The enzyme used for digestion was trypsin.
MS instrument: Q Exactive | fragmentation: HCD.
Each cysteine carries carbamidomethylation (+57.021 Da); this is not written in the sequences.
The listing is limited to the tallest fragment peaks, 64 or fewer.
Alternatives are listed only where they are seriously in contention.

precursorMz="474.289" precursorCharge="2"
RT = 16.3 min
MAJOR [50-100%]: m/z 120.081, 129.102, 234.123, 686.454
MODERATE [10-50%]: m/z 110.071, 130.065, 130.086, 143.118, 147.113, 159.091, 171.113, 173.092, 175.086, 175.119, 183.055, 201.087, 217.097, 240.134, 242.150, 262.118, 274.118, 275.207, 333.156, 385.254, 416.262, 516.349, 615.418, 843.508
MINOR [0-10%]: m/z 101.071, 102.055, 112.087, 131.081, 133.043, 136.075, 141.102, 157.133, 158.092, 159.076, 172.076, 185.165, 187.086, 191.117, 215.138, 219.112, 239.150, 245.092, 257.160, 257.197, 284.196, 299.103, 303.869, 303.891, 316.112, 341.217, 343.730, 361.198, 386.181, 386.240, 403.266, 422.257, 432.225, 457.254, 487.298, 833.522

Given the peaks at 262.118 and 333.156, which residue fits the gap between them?
It works out to 71.038, which fits alanine (A) (residue mass 71.037).

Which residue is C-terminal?
Residue: lysine (K).

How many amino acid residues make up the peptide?
8 residues.

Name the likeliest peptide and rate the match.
{"NFAVLQKK": "99%"}

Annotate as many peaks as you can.
immonium Q (101.071), immonium F (120.081), y1-H2O (129.102), y1-NH3 (130.086), int AV-CO (143.118), y1 (147.113), int AV (171.113), int FA-CO (191.117), int FA (219.112), a2 (234.123), int LQ (242.150), b2-NH3 (245.092), int QK (257.160), y2-H2O (257.197), b2 (262.118), y2 (275.207), int AVL (284.196), b3 (333.156), int VLQ (341.217), y6++ (343.730), y3-H2O (385.254), y3-NH3 (386.240), y3 (403.266), b4 (432.225), y4 (516.349), y5 (615.418), y6 (686.454), y7 (833.522)